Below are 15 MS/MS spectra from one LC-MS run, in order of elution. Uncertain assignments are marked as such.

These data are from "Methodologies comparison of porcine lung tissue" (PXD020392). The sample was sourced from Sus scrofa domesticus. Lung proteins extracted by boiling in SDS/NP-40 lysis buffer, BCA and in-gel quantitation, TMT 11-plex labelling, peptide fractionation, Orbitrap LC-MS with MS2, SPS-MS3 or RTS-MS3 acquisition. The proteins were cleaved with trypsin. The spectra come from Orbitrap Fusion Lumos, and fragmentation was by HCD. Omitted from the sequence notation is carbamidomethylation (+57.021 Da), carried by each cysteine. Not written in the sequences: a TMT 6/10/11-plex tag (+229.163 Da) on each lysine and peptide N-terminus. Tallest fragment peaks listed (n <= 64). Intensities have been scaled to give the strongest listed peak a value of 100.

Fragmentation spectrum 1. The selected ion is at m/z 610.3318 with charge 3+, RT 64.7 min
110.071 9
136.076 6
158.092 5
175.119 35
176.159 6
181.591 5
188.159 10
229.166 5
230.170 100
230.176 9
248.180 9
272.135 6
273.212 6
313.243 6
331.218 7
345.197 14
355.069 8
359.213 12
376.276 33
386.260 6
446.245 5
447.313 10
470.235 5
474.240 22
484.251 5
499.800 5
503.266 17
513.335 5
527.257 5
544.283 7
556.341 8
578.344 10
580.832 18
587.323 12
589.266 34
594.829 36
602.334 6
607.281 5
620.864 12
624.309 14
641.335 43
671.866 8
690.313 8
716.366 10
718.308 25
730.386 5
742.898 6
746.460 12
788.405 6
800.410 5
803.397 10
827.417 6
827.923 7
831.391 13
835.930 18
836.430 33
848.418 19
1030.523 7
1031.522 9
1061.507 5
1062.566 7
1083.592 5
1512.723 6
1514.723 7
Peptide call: DEDELKPGPTNR (secure, 99%)
Error: +0.2 ppm | Intensity explained: 52%
Peak identities: 158.092 [y1-NH3], 175.119 [y1], 230.170 [intact tag], 272.135 [y2-NH3], 345.197 [b1], 446.245 [a2], 470.235 [y4-NH3], 474.240 [b2], 499.800 [y7^2+], 527.257 [y5-NH3], 544.283 [y5], 556.341 [y8^2+], 589.266 [b3], 594.829 [b6^2+], 620.864 [y9^2+], 624.309 [y6-NH3], 641.335 [y6], 671.866 [b8^2+], 690.313 [a4], 718.308 [b4], 742.898 [y11^2+], 803.397 [a5], 831.391 [b5]

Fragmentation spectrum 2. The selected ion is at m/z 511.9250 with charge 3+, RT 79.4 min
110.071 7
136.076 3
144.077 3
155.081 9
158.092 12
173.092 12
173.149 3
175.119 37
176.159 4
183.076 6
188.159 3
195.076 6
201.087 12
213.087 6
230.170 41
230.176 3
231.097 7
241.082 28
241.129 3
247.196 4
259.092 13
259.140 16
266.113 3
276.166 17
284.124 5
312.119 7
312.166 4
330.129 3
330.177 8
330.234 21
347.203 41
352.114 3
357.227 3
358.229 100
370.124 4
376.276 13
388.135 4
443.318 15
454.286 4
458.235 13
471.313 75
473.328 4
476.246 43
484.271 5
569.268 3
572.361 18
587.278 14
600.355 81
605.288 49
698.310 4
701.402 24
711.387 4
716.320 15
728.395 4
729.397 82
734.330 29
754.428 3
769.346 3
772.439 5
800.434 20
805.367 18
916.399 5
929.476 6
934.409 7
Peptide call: QLEEAEEEATR (secure, 99%)
Error: +0.7 ppm | Intensity explained: 90%
Peak identities: 155.081 [int AT-H2O], 158.092 [y1-NH3], 173.092 [int AT], 175.119 [y1], 183.076 [int EA-H2O], 201.087 [int EA], 230.170 [intact tag], 231.097 [int EE-CO], 241.082 [int EE-H2O], 259.092 [int EE], 259.140 [y2-NH3], 276.166 [y2], 312.119 [int EEA-H2O], 330.129 [int EEA], 330.177 [y3-NH3], 330.234 [a1], 347.203 [y3], 358.229 [b1], 370.124 [int EEE-H2O], 388.135 [int EEE], 443.318 [a2], 454.286 [b2-NH3], 458.235 [y4-H2O], 471.313 [b2], 476.246 [y4], 572.361 [a3], 587.278 [y5-H2O], 600.355 [b3], 605.288 [y5], 701.402 [a4], 711.387 [b4-H2O], 716.320 [y6-H2O], 729.397 [b4], 734.330 [y6], 772.439 [a5], 800.434 [b5], 805.367 [y7], 916.399 [y8-H2O], 929.476 [b6], 934.409 [y8]

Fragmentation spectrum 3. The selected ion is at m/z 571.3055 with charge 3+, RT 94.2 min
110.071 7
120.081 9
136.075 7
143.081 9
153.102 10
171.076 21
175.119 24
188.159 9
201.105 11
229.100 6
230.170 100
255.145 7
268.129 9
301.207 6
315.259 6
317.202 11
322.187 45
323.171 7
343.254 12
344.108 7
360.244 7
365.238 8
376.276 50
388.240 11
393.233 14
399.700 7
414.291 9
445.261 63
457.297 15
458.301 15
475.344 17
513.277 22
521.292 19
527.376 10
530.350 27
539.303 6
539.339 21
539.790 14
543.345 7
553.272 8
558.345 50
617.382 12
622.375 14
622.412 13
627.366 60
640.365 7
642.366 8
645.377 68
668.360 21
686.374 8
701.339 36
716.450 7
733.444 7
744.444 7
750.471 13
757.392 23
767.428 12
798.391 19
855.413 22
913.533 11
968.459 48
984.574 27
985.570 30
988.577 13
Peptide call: SAGISVP(+15.99)GPMGPSGPR (secure, 98%)
Error: +1.2 ppm | Intensity explained: 52% | Protein's organism: Sus scrofa
Peak identities: 175.119 [y1], 230.170 [intact tag], 255.145 [y2-NH3], 268.129 [int P(+15.99)GP], 317.202 [b1], 360.244 [a2], 388.240 [b2], 399.700 [y8^2+], 445.261 [b3], 513.277 [y5], 530.350 [a4], 553.272 [y6-NH3], 558.345 [b4], 617.382 [a5], 627.366 [b5-H2O], 645.377 [b5], 701.339 [y7], 716.450 [a6], 744.444 [b6], 798.391 [y8], 855.413 [y9], 968.459 [y10]

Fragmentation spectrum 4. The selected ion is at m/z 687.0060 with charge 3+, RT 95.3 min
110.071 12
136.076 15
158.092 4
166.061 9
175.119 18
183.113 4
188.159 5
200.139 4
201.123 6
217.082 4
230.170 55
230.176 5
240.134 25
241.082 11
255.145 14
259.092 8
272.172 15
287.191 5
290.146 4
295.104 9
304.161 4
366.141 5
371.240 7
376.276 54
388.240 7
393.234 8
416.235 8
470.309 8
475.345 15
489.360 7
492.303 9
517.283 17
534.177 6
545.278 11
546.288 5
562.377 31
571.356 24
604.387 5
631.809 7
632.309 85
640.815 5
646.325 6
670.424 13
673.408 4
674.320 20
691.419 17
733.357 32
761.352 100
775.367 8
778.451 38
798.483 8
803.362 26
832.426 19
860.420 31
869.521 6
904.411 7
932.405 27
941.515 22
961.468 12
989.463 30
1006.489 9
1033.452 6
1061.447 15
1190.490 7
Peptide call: GEEEEEEEAQVTVVPR (secure, 99%)
Error: +0.3 ppm | Intensity explained: 33%
Peak identities: 158.092 [y1-NH3], 175.119 [y1], 230.170 [intact tag], 255.145 [y2-NH3], 272.172 [y2], 287.191 [b1], 371.240 [y3], 388.240 [a2], 416.235 [b2], 470.309 [y4], 517.283 [a3], 545.278 [b3], 571.356 [y5], 646.325 [a4], 670.424 [y6], 674.320 [b4], 775.367 [a5], 798.483 [y7], 803.362 [b5], 869.521 [y8], 904.411 [a6], 932.405 [b6], 1033.452 [a7], 1061.447 [b7], 1190.490 [b8]

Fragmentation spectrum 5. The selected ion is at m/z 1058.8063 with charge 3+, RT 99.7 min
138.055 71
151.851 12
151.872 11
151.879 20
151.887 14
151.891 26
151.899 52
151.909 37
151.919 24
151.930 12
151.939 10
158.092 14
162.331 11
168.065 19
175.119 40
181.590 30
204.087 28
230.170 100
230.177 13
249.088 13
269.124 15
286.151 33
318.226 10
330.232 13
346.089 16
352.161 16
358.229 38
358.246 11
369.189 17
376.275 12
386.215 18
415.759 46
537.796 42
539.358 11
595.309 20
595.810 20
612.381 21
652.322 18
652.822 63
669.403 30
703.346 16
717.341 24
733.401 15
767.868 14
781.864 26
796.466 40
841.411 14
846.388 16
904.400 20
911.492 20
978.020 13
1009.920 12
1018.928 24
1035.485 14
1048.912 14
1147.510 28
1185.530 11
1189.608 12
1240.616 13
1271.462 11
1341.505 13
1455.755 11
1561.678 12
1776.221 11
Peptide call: QKDEDDDEEEDDDVDTM(+15.99)LIM(+15.99)QR (secure, 99%)
Error: +2.0 ppm | Intensity explained: 43%
Peak identities: 158.092 [y1-NH3], 175.119 [y1], 230.170 [intact tag], 286.151 [y2-NH3], 330.232 [a1], 346.089 [int DDD], 358.229 [b1], 358.246 [b2^2+], 386.215 [y3-CH4SO], 415.759 [b3^2+], 537.796 [b5^2+], 595.309 [b6^2+], 595.810 [b6^2+ M+1], 612.381 [y5-CH4SO], 652.822 [b7^2+], 717.341 [b8^2+], 781.864 [b9^2+], 846.388 [b10^2+], 1009.920 [b13-H2O^2+], 1018.928 [b13^2+], 1189.608 [b6]

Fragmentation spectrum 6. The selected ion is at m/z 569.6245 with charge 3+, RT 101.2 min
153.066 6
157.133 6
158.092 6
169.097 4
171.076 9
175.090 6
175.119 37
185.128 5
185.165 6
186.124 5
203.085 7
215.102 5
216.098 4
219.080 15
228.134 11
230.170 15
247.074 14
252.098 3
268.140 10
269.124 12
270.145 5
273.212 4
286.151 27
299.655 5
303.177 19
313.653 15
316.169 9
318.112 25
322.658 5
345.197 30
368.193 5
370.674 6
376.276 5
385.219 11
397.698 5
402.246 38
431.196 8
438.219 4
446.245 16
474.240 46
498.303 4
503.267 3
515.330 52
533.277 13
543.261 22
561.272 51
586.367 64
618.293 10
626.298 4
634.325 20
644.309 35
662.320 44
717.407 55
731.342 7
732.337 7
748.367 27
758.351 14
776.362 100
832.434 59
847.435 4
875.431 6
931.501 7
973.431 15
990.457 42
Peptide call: DESTNVDMALVQR (secure, 99%)
Error: +0.5 ppm | Intensity explained: 87%
Peak identities: 157.133 [int AL-CO], 158.092 [y1-NH3], 175.090 [int MA-CO], 175.119 [y1], 185.128 [int AL], 203.085 [int MA], 215.102 [int VD], 216.098 [int TN], 219.080 [int DM-CO], 228.134 [int VQ], 230.170 [intact tag], 247.074 [int DM], 286.151 [y2-NH3], 303.177 [y2], 316.169 [int MAL], 318.112 [int DMA], 345.197 [b1], 385.219 [y3-NH3], 402.246 [y3], 431.196 [int DMAL], 446.245 [a2], 474.240 [b2], 498.303 [y4-NH3], 515.330 [y4], 533.277 [a3], 543.261 [b3-H2O], 561.272 [b3], 586.367 [y5], 634.325 [a4], 644.309 [b4-H2O], 662.320 [b4], 717.407 [y6], 748.367 [a5], 758.351 [b5-H2O], 776.362 [b5], 832.434 [y7], 847.435 [a6], 875.431 [b6], 931.501 [y8], 973.431 [b7-NH3], 990.457 [b7]

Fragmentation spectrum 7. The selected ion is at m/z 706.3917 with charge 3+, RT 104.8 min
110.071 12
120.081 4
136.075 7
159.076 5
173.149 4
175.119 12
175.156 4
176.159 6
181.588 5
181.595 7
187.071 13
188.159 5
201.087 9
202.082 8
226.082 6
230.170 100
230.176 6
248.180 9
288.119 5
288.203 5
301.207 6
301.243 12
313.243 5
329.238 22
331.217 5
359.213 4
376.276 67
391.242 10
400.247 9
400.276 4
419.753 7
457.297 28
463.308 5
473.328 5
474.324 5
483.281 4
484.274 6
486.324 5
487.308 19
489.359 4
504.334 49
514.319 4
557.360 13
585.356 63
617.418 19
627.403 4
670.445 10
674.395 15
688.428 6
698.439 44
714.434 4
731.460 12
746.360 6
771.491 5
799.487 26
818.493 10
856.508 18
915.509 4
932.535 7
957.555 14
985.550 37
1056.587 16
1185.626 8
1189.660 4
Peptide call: VQQLTGEAENSNLQK (secure, 99%)
Error: +0.1 ppm | Intensity explained: 76%
Peak identities: 159.076 [int TG], 187.071 [int GE], 201.087 [int EA], 202.082 [int NS], 230.170 [intact tag], 288.119 [int TGE], 301.243 [a1], 329.238 [b1], 376.276 [y1], 457.297 [b2], 486.324 [y2-H2O], 487.308 [y2-NH3], 504.334 [y2], 557.360 [a3], 585.356 [b3], 617.418 [y3], 670.445 [a4], 698.439 [b4], 714.434 [y4-NH3], 731.460 [y4], 771.491 [a5], 799.487 [b5], 818.493 [y5], 856.508 [b6], 915.509 [y6-NH3], 932.535 [y6], 957.555 [a7], 985.550 [b7], 1056.587 [b8], 1185.626 [b9]

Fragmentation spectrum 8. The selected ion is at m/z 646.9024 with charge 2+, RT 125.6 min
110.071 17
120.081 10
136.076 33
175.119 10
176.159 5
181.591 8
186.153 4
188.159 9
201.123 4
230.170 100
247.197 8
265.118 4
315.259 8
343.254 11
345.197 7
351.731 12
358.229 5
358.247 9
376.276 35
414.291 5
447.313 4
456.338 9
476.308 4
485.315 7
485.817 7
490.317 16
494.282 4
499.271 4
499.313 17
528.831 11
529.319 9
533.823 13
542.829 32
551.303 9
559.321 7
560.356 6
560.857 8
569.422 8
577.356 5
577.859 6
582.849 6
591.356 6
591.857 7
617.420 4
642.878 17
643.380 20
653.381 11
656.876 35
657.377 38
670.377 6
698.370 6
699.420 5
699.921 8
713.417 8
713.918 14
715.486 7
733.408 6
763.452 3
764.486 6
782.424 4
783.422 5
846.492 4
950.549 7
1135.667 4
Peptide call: IADFGLAK (favoured, 70%); or LADFGLAK (outside chance, 20%)
The sequence fits with Ile and with Leu.
Peak identities (best match): 120.081 [imm(F)], 230.170 [intact tag], 315.259 [a1], 343.254 [b1], 376.276 [y1], 414.291 [b2], 447.313 [y2], 529.319 [b3], 617.420 [y4], 733.408 [b5], 764.486 [y5], 846.492 [b6], 950.549 [y7]

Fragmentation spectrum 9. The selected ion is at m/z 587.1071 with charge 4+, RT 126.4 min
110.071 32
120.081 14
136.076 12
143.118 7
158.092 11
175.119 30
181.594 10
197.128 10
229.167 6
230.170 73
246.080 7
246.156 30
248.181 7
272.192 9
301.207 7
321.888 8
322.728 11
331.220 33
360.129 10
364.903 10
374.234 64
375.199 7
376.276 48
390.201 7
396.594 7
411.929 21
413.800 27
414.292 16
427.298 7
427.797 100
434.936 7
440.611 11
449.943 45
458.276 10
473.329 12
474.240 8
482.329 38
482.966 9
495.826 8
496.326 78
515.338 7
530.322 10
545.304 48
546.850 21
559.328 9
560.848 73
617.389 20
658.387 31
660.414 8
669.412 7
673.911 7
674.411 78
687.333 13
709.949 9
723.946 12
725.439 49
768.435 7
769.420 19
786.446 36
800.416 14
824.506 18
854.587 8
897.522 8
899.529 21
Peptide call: GKPLHELNVLQLGLEAR (secure, 99%)
Error: -0.1 ppm | Intensity explained: 64%
Peak identities: 110.071 [imm(H)], 158.092 [y1-NH3], 175.119 [y1], 230.170 [intact tag], 246.156 [y2], 322.728 [b2^2+], 331.220 [b5^3+], 374.234 [b6^3+], 375.199 [y3], 411.929 [b7^3+], 427.797 [b4^2+], 449.943 [b8^3+], 482.966 [b9^3+], 496.326 [b5^2+], 545.304 [y5], 560.848 [b6^2+], 617.389 [b7^2+], 658.387 [y6], 674.411 [b8^2+], 723.946 [b9^2+], 768.435 [y7-H2O], 769.420 [y7-NH3], 786.446 [y7], 854.587 [b4], 899.529 [y8]

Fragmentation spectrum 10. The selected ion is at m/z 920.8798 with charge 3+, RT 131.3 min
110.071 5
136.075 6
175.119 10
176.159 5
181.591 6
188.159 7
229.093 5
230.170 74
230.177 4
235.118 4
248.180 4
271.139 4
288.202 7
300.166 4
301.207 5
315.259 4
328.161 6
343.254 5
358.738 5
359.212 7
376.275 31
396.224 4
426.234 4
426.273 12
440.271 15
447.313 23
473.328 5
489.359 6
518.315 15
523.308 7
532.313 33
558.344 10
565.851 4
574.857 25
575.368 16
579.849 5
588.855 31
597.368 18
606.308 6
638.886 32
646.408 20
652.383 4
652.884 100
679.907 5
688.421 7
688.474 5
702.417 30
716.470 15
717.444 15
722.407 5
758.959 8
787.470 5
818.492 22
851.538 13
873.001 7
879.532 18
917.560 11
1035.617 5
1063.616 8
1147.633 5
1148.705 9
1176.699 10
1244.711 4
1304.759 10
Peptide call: EKYPSLQVIGGNVVTAAQAK (secure, 99%)
Error: +0.8 ppm | Intensity explained: 73%
Peak identities: 136.075 [imm(Y)], 229.093 [int GGN], 230.170 [intact tag], 271.139 [int GNV], 328.161 [int GGNV], 358.738 [b2^2+], 359.212 [b1], 376.275 [y1], 426.234 [int PSLQ], 440.271 [b3^2+], 447.313 [y2], 523.308 [b5-H2O^2+], 532.313 [b5^2+], 558.344 [y3-NH3], 575.368 [y3], 579.849 [b6-H2O^2+], 588.855 [b6^2+], 646.408 [y4], 652.884 [b7^2+], 688.474 [a2], 702.417 [b8^2+], 716.470 [b2], 717.444 [y5], 758.959 [b9^2+], 787.470 [b10^2+], 818.492 [y6], 851.538 [a3], 873.001 [b12^2+], 879.532 [b3], 917.560 [y7], 1035.617 [a5], 1063.616 [b5], 1148.705 [a6], 1176.699 [b6], 1244.711 [y11], 1304.759 [b7]

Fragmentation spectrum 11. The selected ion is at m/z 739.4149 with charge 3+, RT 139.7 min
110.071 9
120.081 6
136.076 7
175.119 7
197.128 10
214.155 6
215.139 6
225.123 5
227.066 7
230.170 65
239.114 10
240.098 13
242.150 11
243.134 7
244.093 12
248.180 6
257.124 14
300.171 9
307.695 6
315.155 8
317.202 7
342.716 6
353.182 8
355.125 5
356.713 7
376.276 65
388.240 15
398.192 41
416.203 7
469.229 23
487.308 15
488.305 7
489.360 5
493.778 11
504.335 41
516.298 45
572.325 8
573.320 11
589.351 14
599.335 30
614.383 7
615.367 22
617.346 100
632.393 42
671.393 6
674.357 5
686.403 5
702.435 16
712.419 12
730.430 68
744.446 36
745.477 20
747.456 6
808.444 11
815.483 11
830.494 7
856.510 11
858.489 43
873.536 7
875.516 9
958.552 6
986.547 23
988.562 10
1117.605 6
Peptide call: SAQTIQQLEDQLQQK (secure, 99%)
Error: +0.7 ppm | Intensity explained: 72% | Protein's organism: Sus scrofa
Peak identities: 197.128 [int TI-H2O], 214.155 [int IQ-CO], 215.139 [int TI], 225.123 [int LE-H2O], 230.170 [intact tag], 242.150 [int IQ], 243.134 [int LE], 244.093 [int DQ], 257.124 [int QQ], 317.202 [b1], 376.276 [y1], 388.240 [b2], 487.308 [y2-NH3], 488.305 [a3], 504.335 [y2], 516.298 [b3], 589.351 [a4], 599.335 [b4-H2O], 614.383 [y3-H2O], 615.367 [y3-NH3], 617.346 [b4], 632.393 [y3], 702.435 [a5], 712.419 [b5-H2O], 730.430 [b5], 745.477 [y4], 830.494 [a6], 856.510 [y5-NH3], 858.489 [b6], 873.536 [y5], 958.552 [a7], 986.547 [b7], 988.562 [y6], 1117.605 [y7]

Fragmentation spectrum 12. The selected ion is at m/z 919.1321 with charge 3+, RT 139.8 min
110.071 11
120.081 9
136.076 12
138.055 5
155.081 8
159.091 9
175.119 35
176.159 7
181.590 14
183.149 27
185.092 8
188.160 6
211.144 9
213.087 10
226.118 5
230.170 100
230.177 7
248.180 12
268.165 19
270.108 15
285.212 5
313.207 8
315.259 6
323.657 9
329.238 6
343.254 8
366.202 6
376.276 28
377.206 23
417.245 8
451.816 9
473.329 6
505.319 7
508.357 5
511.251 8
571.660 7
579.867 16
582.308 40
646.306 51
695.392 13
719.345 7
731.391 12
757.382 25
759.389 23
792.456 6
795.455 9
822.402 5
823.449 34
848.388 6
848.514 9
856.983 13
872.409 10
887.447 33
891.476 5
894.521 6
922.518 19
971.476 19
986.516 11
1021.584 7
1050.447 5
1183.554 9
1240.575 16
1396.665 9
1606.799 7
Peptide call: M(+15.99)PGDIQVVPIGVGPDVDM(+15.99)QELER (probable, 90%)
Error: -1.0 ppm | Intensity explained: 60%
Peak identities: 175.119 [y1], 230.170 [intact tag], 268.165 [int PIG], 270.108 [int PGD], 377.206 [b1], 417.245 [y3], 511.251 [int PGDIQ], 582.308 [b4-CH4SO], 646.306 [b4], 695.392 [b5-CH4SO], 731.391 [a5], 757.382 [y6-CH4SO], 759.389 [b5], 823.449 [b6-CH4SO], 872.409 [y7-CH4SO], 887.447 [b6], 922.518 [b7-CH4SO], 971.476 [y8-CH4SO], 986.516 [b7], 1021.584 [b8-CH4SO], 1183.554 [y10-CH4SO], 1240.575 [y11-CH4SO], 1396.665 [y13-CH4SO], 1606.799 [y15-CH4SO]

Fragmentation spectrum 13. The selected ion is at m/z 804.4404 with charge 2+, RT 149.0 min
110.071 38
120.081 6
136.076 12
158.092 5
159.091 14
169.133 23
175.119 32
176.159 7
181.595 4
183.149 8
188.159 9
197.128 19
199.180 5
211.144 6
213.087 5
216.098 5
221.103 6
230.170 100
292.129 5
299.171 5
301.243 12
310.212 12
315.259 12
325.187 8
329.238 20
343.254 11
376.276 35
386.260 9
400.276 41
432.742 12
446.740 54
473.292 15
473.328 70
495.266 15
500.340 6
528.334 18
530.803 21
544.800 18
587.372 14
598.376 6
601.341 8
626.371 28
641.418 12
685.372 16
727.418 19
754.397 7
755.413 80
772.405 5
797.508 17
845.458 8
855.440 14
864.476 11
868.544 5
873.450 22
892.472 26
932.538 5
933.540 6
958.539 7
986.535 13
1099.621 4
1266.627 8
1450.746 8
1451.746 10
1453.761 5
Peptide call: LGQIYQSWLDR (secure, 99%)
Error: -0.5 ppm | Intensity explained: 26%
Peak identities: 136.076 [imm(Y)], 158.092 [y1-NH3], 159.091 [imm(W)], 175.119 [y1], 230.170 [intact tag], 315.259 [a1], 343.254 [b1], 400.276 [b2], 500.340 [a3], 528.334 [b3], 641.418 [b4], 932.538 [b6], 933.540 [b6 M+1]

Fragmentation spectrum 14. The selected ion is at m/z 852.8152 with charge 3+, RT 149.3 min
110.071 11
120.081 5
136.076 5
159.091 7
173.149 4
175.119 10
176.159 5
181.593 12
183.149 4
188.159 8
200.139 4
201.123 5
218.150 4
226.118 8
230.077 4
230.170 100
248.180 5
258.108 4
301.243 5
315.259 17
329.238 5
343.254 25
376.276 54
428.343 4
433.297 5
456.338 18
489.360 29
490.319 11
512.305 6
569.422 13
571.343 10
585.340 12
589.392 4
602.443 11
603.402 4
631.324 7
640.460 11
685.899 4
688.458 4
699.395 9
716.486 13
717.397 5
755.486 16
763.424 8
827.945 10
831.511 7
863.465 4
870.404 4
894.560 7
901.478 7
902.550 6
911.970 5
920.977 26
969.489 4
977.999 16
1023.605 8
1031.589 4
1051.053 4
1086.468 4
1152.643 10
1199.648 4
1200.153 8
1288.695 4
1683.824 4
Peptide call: LILADREEVEQEADNILK (secure, 99%)
Error: +1.0 ppm | Intensity explained: 72%
Peak identities: 230.077 [int DN], 230.170 [intact tag], 258.108 [int EQ], 315.259 [a1], 343.254 [b1], 376.276 [y1], 428.343 [a2], 456.338 [b2], 489.360 [y2], 512.305 [b7-NH3^2+], 569.422 [b3], 585.340 [b8^2+], 602.443 [y3], 640.460 [b4], 699.395 [b10^2+], 716.486 [y4], 755.486 [b5], 763.424 [b11^2+], 827.945 [b12^2+], 831.511 [y5], 863.465 [b13^2+], 894.560 [b6-NH3], 901.478 [y13^2+], 902.550 [y6], 911.970 [b14-H2O^2+], 920.977 [b14^2+], 969.489 [b15-NH3^2+], 977.999 [b15^2+], 1023.605 [b7-NH3], 1031.589 [y7], 1051.053 [y16^2+], 1152.643 [b8-NH3], 1288.695 [y9]

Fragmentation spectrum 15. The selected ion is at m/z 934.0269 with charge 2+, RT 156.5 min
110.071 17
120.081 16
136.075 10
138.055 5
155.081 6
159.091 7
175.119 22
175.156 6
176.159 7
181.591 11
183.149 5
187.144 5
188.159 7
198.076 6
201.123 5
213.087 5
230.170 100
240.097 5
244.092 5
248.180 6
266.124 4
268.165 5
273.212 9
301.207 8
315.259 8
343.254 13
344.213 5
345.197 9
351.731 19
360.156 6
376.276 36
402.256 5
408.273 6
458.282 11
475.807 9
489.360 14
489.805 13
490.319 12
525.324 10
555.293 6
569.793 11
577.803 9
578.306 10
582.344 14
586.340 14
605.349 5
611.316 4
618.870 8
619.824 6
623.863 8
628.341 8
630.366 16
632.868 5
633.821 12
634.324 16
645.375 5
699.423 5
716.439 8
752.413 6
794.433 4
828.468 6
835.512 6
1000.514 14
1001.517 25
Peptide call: ATLDYLEDIDLK (probable, 90%)
Error: +0.0 ppm | Intensity explained: 29%
Peak identities: 136.075 [imm(Y)], 230.170 [intact tag], 273.212 [a1], 301.207 [b1], 376.276 [y1], 402.256 [b2], 489.360 [y2], 630.366 [b4]
Another precursor seems to contribute: IDQLEGDHQLIQEALIFDNK/3 at m/z 933.18, with 458.282 [b2], 490.319 [y2], 586.340 [b3], 605.349 [y3], 699.423 [b4], 752.413 [y4], 828.468 [b5], 1000.514 [b7]